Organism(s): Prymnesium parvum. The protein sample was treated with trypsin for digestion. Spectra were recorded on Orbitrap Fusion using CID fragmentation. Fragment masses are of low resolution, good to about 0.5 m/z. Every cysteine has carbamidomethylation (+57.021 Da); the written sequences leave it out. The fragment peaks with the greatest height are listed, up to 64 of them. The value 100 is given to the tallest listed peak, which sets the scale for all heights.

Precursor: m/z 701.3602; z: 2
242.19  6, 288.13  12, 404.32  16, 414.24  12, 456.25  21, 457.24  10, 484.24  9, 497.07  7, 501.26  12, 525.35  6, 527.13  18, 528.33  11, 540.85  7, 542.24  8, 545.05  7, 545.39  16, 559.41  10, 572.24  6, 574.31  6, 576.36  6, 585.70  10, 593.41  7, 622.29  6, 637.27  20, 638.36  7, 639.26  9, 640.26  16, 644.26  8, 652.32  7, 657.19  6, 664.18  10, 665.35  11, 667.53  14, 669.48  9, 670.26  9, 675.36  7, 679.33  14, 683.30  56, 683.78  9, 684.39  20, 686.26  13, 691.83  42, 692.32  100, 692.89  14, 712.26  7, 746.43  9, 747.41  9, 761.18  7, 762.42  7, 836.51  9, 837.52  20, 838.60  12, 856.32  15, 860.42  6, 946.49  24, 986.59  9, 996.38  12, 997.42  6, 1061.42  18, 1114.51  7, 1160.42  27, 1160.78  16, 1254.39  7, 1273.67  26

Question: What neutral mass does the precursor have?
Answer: M = (m/z − 1.00728) × 2 = 1400.706 Da.

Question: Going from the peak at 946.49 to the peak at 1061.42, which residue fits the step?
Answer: The gap is 114.93, which matches aspartate (D), residue mass 115.03.

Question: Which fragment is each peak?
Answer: 288.13 y2 +LR; 559.41 y5 +AAE; 946.49 y8 +EEE; 1061.42 y9 +D; 1160.42 y10 +V; 1273.67 y11 +I; 637.27 y11(2+); 242.19 b2 +KI; 456.25 b4 +VD; 1114.51 b10; 542.24 y5-17; 692.32 prec-18(2+)

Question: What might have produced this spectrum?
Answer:
1) KIVDEEEAAELR, 99%

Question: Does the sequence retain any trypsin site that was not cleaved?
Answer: 1 left uncut: after K1.

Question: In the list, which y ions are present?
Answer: y2, y5, y8, y9, y10 and y11.

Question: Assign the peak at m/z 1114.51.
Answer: The signal at m/z 1114.51 corresponds to b10, namely the first 10 residues (KIVDEEEAAE), charge 1+.